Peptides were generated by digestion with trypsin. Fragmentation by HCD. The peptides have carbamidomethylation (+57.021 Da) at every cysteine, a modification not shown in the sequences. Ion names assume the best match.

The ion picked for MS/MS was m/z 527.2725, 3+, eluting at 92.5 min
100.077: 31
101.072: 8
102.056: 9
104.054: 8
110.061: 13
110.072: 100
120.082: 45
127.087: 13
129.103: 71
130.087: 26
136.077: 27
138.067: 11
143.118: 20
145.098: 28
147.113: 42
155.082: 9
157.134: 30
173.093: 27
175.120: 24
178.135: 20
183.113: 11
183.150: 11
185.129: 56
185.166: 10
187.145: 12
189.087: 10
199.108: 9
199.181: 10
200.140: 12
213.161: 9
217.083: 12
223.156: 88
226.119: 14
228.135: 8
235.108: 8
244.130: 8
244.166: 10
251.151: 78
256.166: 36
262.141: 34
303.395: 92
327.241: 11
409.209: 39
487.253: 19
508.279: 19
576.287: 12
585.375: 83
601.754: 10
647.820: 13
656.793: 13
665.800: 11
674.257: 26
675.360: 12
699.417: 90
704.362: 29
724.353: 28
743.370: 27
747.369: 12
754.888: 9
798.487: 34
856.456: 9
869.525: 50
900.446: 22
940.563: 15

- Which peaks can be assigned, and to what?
  - 147.11: y1 +K
- 262.14: y2 +D
- 409.21: y3 +F
- 508.28: y4 +V
- 724.35: y6 +SE
- 647.82: y11++
- 704.36: y12++ +I
- 754.89: y13++ +T
- 173.09: b2 +AT
- 743.37: b7
- 856.46: b8 +I
- 129.10: y1-H2O
- 130.09: y1-NH3
- 244.13: y2-H2O
- 155.08: b2-H2O
- 145.10: a2
- 102.06: immonium E
- 120.08: immonium F

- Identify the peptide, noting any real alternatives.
  ATIERDGISEVFDK
Posterior probability: 99%
Not ruled out: none in contention

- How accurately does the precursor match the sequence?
  The m/z calculates to 527.2703, so the error is +4.2 ppm.

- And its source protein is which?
  Aconitate hydratase, mitochondrial (mAcon1, Q9VIE8), residues 433 to 446.

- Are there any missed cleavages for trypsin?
  The chain stayed uncut after R5, which makes 1.

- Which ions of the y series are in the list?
  y1, y2, y3, y4, y6, y11, y12 and y13.